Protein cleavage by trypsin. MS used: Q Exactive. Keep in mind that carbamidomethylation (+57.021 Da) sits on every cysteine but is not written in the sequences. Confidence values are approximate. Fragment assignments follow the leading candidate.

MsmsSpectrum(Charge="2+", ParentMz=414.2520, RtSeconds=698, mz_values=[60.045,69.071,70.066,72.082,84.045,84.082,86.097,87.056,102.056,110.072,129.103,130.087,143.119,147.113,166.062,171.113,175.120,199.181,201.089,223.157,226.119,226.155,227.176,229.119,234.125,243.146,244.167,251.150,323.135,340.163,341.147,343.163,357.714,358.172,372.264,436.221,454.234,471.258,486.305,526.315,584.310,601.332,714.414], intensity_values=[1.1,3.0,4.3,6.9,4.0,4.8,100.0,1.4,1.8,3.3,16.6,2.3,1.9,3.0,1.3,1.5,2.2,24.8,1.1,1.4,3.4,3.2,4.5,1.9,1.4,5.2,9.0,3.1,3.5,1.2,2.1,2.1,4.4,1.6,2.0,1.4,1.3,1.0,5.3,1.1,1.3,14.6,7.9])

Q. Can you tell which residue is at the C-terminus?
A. Lysine (K)

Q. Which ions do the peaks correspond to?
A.
70.066,immonium P
84.082,immonium K-NH3
86.097,immonium L/I
87.056,immonium N
129.103,y1-H2O
130.087,y1-NH3
147.113,y1
199.181,a2
226.155,y2-H2O
227.176,b2
229.119,int(LD)
243.146,int(NK)
244.167,y2
343.163,int(LDN)
357.714,y6²⁺
358.172,int(DNK)
372.264,y3
471.258,int(LDNK)
486.305,y4
584.310,y5-NH3
601.332,y5
714.414,y6

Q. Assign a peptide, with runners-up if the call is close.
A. ILDNKPK
Assignment confidence: 0.99